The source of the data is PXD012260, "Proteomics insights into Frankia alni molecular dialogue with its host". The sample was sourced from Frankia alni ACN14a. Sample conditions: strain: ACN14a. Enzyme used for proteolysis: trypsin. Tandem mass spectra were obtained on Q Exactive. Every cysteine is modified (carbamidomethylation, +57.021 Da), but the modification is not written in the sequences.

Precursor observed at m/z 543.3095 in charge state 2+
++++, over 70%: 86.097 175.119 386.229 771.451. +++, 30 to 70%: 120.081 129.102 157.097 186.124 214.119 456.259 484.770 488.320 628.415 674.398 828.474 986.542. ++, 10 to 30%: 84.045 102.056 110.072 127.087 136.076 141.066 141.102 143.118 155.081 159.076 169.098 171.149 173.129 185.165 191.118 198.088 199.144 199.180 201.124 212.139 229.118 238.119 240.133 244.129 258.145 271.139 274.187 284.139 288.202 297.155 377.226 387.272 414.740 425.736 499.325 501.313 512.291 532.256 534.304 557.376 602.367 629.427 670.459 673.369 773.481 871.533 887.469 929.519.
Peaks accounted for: 175.119: y1 +R, 274.187: y2 +V, 387.272: y3 +I, 488.320: y4 +T, 674.398: y5 +W, 771.451: y6 +P, 386.229: y6^2+, 828.474: y7 +G, 414.740: y7^2+, 929.519: y8 +T, 986.542: y9 +G, 157.097: b2 +VG, 258.145: b3 +T, 377.226: y6-18^2+, 456.259: y8-18^2+, 484.770: y9-18^2+, 240.133: b3-18, 297.155: b4-18, 129.102: a2, 534.304: p-18^2+, 127.087: internal GP-28, 141.066: internal GT-18, 155.081: internal GP, 159.076: internal GT, 284.139: internal PW, 86.097: immonium L/I
Proposed sequence: VGTGPWTIVR (99%)
Formula: C50H80N14O13 | Theoretical neutral mass: 1084.6029 Da | Matched intensity: 56% | Protein match: Secreted protein (FRAAL5922, Q0RDC3) | Protein positions: 145-154 | Taxon: Frankia alni